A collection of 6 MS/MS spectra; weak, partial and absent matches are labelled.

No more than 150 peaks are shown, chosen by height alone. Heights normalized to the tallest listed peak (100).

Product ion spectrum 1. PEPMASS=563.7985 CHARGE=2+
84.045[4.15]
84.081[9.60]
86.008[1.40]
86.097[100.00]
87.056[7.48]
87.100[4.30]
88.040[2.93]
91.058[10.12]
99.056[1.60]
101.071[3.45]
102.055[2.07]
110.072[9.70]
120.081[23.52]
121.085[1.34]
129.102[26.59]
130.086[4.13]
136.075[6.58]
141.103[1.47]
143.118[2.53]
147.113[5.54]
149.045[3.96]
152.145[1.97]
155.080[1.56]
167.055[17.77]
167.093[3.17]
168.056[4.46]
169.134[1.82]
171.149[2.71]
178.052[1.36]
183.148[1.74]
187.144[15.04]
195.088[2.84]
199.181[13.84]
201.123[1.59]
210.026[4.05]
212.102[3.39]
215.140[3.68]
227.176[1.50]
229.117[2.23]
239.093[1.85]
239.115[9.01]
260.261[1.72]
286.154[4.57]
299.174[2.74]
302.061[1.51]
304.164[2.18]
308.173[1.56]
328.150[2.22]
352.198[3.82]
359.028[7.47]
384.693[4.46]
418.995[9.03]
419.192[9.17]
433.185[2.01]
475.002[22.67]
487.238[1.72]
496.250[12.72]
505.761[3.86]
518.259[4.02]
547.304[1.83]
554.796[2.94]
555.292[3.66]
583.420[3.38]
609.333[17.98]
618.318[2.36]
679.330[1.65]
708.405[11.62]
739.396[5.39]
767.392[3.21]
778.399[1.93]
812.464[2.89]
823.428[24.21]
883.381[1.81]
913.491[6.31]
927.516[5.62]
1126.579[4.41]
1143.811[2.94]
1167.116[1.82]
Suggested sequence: [Formyl]-FKDVIFSSR
Reliability: more likely than not, 75%
Next best: FK[Formyl]DVIFSSR [less likely, 10%]
Precursor neutral mass: 1125.582 Da
What each peak is for the leading candidate:
imm(K-NH3): 84.081
imm(L/I): 86.097
imm(L/I) 13C: 87.100
imm(D): 88.040
imm(F): 120.081
imm(F) 13C: 121.085
b2-H2O: 286.154
b2: 304.164
b3: 419.192
y4: 496.250
b4: 518.259
precursor-H2O(2+): 554.796
y5: 609.333
y6: 708.405
y7: 823.428
precursor: 1126.579

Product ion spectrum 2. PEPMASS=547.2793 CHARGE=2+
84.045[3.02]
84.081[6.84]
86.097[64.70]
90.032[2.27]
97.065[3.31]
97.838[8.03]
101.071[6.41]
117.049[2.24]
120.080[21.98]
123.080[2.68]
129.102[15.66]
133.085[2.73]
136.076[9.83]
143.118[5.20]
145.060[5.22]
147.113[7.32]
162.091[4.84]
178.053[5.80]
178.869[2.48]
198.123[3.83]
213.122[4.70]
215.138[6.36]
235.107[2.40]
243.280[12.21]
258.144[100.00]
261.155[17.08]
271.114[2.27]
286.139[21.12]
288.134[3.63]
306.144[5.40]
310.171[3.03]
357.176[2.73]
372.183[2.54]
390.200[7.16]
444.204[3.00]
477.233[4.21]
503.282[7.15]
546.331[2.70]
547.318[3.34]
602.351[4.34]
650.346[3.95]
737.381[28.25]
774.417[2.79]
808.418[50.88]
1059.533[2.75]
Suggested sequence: D[Carbamidomethyl]LASFLENK
Reliability: about even, 50%
Next best: [Carbamidomethyl]-DLASFLENK [less likely, 25%]
Precursor neutral mass: 1092.544 Da
What each peak is for the leading candidate:
imm(E-H2O): 84.045
imm(K-NH3): 84.081
imm(L/I): 86.097
imm(F): 120.080
y1-H2O: 129.102
a1: 145.060
y1: 147.113
int. SF: 235.107
a2: 258.144
y2: 261.155
b2: 286.139
int. ASF-H2O: 288.134
int. ASF: 306.144
b3: 357.176
y3-H2O: 372.183
y3: 390.200
b4: 444.204
int. SFLE: 477.233
y4: 503.282
y5: 650.346
y6: 737.381
y7: 808.418

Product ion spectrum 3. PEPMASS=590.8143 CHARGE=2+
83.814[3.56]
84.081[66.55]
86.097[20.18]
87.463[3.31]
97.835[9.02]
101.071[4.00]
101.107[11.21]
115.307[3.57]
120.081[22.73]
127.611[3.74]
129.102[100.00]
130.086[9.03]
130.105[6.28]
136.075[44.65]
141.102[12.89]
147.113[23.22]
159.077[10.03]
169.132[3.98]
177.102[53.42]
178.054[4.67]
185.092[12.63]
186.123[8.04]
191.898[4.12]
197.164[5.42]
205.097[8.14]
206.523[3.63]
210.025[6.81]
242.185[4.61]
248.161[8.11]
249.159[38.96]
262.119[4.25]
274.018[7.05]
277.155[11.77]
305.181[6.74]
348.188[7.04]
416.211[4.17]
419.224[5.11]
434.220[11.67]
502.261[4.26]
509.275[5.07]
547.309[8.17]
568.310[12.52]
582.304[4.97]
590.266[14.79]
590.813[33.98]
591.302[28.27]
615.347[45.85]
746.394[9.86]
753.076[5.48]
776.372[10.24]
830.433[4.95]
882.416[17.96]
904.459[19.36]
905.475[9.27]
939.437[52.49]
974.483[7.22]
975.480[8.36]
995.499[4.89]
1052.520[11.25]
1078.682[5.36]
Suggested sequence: KIYNDLE[Carbamidomethyl]TK
Reliability: more likely than not, 70%
Next best: none
Precursor neutral mass: 1179.614 Da
What each peak is:
imm(K-NH3): 84.081
imm(L/I): 86.097
a1: 101.107
y1-H2O: 129.102
y1-NH3: 130.086
y1-H2O 13C: 130.105
imm(Y): 136.075
y1: 147.113
b2: 242.185
y2: 248.161
y3-H2O: 416.211
y3: 434.220
b4-NH3: 502.261
y4: 547.309
precursor-NH3(2+): 582.304
precursor(2+): 590.813
y6: 776.372
y7: 939.437
y8: 1052.520

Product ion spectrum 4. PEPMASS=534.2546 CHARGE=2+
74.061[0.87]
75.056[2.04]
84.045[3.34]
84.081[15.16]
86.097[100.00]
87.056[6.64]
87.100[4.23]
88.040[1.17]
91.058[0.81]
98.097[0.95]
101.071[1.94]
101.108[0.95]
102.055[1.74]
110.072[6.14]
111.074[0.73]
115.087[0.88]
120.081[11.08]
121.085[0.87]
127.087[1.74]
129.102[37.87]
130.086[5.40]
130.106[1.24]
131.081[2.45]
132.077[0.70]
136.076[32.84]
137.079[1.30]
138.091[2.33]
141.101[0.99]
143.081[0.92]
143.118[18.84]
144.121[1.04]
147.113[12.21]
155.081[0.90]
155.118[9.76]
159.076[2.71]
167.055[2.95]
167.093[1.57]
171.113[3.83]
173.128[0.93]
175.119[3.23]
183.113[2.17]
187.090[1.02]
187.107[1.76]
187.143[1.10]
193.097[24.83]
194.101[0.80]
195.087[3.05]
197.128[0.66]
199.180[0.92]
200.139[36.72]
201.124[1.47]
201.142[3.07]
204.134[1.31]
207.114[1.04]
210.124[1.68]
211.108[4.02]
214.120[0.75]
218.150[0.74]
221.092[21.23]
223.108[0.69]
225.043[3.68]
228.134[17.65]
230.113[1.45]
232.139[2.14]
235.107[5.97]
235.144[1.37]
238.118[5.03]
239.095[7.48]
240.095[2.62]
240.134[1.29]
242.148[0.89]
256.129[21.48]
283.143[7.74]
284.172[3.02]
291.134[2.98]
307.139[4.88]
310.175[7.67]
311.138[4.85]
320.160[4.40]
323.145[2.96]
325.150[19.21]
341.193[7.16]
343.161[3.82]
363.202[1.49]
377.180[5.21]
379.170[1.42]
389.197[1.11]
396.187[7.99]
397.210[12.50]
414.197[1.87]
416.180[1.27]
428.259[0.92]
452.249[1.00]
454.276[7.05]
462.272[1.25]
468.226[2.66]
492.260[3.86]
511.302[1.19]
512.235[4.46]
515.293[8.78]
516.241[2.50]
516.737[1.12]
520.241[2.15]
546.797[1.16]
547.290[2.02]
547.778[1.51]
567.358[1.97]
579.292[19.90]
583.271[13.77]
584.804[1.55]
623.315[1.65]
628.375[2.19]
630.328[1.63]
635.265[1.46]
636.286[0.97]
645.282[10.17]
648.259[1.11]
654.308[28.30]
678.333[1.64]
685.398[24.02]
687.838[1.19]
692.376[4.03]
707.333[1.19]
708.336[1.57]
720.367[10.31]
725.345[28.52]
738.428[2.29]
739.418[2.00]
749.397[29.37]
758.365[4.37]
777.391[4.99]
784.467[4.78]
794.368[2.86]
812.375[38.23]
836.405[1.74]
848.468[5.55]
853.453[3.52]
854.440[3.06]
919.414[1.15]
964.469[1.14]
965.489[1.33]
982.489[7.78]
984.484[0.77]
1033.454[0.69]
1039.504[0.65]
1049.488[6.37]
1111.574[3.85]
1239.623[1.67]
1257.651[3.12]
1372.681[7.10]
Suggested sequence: [Formyl]-NLSAAADSYK
Reliability: highly likely, 85%
Next best: none
From protein: Tetratricopeptide repeat-containing protein (SAMN05444388_105333, A0A1M5PDG3) | Location: 83-92 | Taxon: Flavobacterium johnsoniae | Precursor neutral mass: 1066.495 Da
What each peak is:
imm(K-NH3): 84.081
imm(L/I): 86.097
imm(N): 87.056
imm(L/I) 13C: 87.100
imm(D): 88.040
imm(K): 101.108
int. AA-CO: 115.087
y1-H2O: 129.102
y1-NH3: 130.086
y1-H2O 13C: 130.106
int. SA-CO: 131.081
imm(Y): 136.076
imm(Y) 13C: 137.079
int. AA: 143.081
y1: 147.113
int. SA: 159.076
int. LS-CO: 173.128
int. LS-H2O: 183.113
int. LS: 201.124
int. AAA: 214.120
a2: 228.134
int. SAA: 230.113
b2-H2O: 238.118
b2: 256.129
y2: 310.175
b3-H2O: 325.150
b3: 343.161
b4-H2O: 396.187
y3: 397.210
b4: 414.197
y4: 512.235
y5: 583.271
y6: 654.308
y7-H2O: 707.333
y7: 725.345
y8-H2O: 794.368
y8: 812.375

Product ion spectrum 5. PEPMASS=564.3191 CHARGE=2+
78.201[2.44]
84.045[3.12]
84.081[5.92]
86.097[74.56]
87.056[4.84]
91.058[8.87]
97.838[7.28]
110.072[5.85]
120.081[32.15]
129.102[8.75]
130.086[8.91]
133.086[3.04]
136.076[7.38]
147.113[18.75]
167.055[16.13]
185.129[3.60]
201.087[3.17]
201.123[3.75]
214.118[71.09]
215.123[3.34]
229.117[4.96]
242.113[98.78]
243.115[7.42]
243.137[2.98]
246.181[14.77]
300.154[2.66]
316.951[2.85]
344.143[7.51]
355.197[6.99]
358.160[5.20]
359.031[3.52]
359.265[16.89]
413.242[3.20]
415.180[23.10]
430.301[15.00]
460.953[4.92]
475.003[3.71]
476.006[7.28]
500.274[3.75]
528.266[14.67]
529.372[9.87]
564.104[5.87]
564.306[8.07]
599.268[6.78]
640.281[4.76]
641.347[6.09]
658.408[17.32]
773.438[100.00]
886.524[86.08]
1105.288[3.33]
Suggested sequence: [Formyl]-GGVIDEVALVK
Reliability: highly likely, 85%
Next best: none
Precursor neutral mass: 1126.624 Da
What each peak is:
imm(E-H2O): 84.045
imm(K-NH3): 84.081
imm(L/I): 86.097
y1-H2O: 129.102
y1-NH3: 130.086
y1: 147.113
int. AL: 185.129
int. ID-CO: 201.123
a3: 214.118
a3 13C: 215.123
int. ID: 229.117
b3: 242.113
b3 13C: 243.115
y2: 246.181
int. EVA: 300.154
int. DEV: 344.143
b4: 355.197
int. IDE: 358.160
y3: 359.265
int. EVAL: 413.242
int. DEVA: 415.180
y4: 430.301
y5: 529.372
b6: 599.268
y6: 658.408
y7: 773.438
y8: 886.524

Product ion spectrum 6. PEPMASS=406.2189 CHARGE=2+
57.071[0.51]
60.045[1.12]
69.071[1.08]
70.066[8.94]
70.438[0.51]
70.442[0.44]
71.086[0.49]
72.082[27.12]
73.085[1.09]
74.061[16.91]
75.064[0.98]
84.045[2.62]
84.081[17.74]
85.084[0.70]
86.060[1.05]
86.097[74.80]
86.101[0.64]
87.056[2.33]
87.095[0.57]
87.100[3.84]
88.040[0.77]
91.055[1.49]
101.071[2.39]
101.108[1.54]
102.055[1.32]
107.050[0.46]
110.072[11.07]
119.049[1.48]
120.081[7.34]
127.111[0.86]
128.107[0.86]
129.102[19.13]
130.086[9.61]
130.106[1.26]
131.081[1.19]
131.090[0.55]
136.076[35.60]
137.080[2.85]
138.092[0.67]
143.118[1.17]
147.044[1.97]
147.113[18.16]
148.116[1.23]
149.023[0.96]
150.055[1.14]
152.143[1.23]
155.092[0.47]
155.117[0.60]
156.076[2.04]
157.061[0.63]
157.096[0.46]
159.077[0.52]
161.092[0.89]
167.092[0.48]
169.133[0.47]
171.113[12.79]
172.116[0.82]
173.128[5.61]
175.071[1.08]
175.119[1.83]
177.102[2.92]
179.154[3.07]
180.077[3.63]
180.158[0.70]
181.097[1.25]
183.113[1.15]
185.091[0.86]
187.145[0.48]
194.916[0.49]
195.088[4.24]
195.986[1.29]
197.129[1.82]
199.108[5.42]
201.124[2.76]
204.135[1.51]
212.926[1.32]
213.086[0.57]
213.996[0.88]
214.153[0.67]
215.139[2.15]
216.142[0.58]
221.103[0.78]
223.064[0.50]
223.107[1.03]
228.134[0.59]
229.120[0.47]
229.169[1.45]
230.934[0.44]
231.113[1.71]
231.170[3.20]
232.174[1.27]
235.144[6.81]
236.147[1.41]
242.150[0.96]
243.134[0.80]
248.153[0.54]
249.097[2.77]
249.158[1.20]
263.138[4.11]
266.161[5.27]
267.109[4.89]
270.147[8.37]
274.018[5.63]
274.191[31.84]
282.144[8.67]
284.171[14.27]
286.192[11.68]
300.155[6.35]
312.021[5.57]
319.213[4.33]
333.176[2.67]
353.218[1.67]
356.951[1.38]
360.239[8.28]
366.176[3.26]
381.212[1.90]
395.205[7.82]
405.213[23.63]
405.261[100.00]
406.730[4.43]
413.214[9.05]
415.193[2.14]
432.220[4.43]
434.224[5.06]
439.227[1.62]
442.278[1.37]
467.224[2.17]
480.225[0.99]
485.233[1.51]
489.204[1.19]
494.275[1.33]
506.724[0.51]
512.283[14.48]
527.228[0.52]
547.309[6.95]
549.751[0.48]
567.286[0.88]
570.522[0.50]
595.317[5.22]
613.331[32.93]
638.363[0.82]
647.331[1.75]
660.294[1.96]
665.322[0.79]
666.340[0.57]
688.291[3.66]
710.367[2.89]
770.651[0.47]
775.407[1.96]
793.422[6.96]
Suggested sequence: [Formyl]-GLTVEHK
Reliability: highly likely, 85%
Next best: none
From protein: Chemotaxis protein MotB (SAMN05444388_10823, A0A1M6PAU9) | Location: 173-179 | Taxon: Flavobacterium johnsoniae | Precursor neutral mass: 810.423 Da
What each peak is:
imm(V): 72.082
imm(V) 13C: 73.085
imm(T): 74.061
imm(T) 13C: 75.064
imm(E-H2O): 84.045
imm(K-NH3): 84.081
imm(K-NH3) 13C: 85.084
imm(L/I): 86.097
imm(K): 101.108
imm(E): 102.055
imm(H): 110.072
y1-H2O: 129.102
y1-NH3: 130.086
y1-H2O 13C: 130.106
y1-NH3 13C: 131.090
y1: 147.113
y1 13C: 148.116
a2: 171.113
a2 13C: 172.116
int. TV-CO: 173.128
b2-H2O: 181.097
int. TV-H2O: 183.113
int. LT-CO: 187.145
int. LT-H2O: 197.129
b2: 199.108
int. TV: 201.124
int. LT: 215.139
int. LT 13C: 216.142
int. VE: 229.120
int. EH-H2O: 249.097
y2-H2O: 266.161
int. EH: 267.109
b3-H2O: 282.144
y2: 284.171
b3: 300.155
int. VEH: 366.176
b4-H2O: 381.212
y3-H2O: 395.205
y3: 413.214
int. TVEH: 467.224
y4-H2O: 494.275
y4: 512.283
y5-H2O: 595.317
y5: 613.331
b6: 665.322

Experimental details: Species: Flavobacterium johnsoniae. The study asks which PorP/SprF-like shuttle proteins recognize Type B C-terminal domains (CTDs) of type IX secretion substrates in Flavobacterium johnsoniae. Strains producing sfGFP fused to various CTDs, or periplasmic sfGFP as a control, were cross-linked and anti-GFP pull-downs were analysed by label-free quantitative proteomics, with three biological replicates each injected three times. The digestion used trypsin. Acquired on Q Exactive Plus. Multiply charged fragments may be listed at their singly charged m/z, since the data were charge-deconvoluted.